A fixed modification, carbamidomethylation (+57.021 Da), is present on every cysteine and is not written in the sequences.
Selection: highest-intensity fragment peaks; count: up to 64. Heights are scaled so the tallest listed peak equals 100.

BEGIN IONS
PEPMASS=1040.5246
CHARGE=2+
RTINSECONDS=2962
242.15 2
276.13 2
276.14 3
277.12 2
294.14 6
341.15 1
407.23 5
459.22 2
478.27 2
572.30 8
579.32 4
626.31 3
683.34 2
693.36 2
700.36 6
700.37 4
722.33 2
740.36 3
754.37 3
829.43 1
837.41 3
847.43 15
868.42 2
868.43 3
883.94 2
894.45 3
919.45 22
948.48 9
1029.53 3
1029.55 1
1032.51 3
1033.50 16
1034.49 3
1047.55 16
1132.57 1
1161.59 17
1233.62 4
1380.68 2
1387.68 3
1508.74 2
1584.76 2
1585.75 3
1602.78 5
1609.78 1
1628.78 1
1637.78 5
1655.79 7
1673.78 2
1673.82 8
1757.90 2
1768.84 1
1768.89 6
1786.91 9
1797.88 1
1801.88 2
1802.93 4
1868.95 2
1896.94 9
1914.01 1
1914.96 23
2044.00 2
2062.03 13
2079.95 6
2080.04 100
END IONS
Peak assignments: 294.14 y2; 407.23 y3; 478.27 y4; 579.32 y5; 693.36 y6; 919.45 y8; 1033.50 y9; 1132.57 y10; 1233.62 y11; 1380.68 y12; 1508.74 y13; 459.22 b4; 572.30 b5; 700.36 b6; 847.43 b7; 948.48 b8; 1047.55 b9; 1161.59 b10; 1387.68 b12; 1602.78 b14; 1673.82 b15; 837.41 b15++; 1786.91 b16; 1914.96 b17; 276.14 y2-H2O; 277.12 y2-NH3; 683.34 b6-NH3; 829.43 b7-H2O; 1029.53 b9-H2O; 1584.76 b14-H2O; 1585.75 b14-NH3; 1655.79 b15-H2O; 1768.89 b16-H2O; 1896.94 b17-H2O; 2080.04 p; 242.15 IQ internal; 341.15 NPE internal; 626.31 PENTAL internal
Best hit: SKENIQFTVNPENTALQF
Confidence: 99%
Formula: C92H142N24O31
Theoretical neutral mass: 2079.0273 Da
Explained intensity: 81%
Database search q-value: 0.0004
Source protein: T9SS C-terminal target domain-containing protein (D1632_13150, A0A3M7L997)
Location: 179-196
Termini: one end was not made by the enzyme

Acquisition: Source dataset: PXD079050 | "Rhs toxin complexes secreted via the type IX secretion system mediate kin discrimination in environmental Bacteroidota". The material is from Chryseobacterium nematophagum. Conditions of this sample: material: culture supernatant (secreted proteins); genotype: wild type; time: overnight culture; extract: TCA precipitation. The digestion used trypsin. Instrument = timsTOF HT.